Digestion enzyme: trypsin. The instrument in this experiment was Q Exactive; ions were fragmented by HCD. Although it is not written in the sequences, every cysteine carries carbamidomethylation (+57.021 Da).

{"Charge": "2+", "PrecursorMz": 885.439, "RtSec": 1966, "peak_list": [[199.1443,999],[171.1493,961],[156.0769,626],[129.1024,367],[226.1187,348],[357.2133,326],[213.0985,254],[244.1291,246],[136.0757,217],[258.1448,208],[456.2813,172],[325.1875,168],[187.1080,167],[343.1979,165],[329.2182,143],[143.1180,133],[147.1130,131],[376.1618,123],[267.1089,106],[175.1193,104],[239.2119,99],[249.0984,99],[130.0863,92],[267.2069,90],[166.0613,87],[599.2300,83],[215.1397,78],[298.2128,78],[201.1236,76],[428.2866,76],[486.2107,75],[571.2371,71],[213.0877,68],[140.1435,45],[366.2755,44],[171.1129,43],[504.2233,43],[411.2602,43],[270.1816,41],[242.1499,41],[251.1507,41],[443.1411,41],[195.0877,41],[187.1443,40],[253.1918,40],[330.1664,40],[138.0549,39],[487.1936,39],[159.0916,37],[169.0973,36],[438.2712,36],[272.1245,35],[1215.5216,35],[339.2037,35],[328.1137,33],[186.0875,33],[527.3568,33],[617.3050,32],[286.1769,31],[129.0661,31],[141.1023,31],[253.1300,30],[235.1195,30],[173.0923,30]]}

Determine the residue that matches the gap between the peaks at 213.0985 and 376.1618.
Taking the difference yields 163.0633, in agreement with tyrosine (Y), residue mass 163.0633.

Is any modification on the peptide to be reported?
The answer is no.

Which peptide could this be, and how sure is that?
VVVSGLPDDDGVIQYGH (99%)

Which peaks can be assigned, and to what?
199.1443 is b2 | 171.1493 is a2 | 156.0769 is y1 | 226.1187 is VSG-18 internal | 357.2133 is VSGL internal | 213.0985 is y2 | 244.1291 is VSG internal | 136.0757 is imm Y | 258.1448 is SGL internal | 187.1080 is VS internal | 343.1979 is VVSG internal | 143.1180 is GL-28 internal | 376.1618 is y3 | 599.2300 is PDDDGV internal | 298.2128 is b3 | 486.2107 is y4-18 | 213.0877 is PD internal | 171.1129 is GL internal | 504.2233 is y4 | 270.1816 is GVI internal | 242.1499 is IQ internal | 443.1411 is PDDD internal | 195.0877 is y2-18 | 487.1936 is y4-17 | 169.0973 is VS-18 internal | 272.1245 is DGV internal | 1215.5216 is y11 | 328.1137 is PDD internal | 617.3050 is y5 | 286.1769 is VVS internal

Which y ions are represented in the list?
y1, y2, y3, y4, y5 and y11.

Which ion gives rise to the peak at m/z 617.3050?
Assignment for m/z 617.3050: y5, i.e. the last 5 residues (IQYGH), charge 1+.

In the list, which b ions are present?
b2 and b3.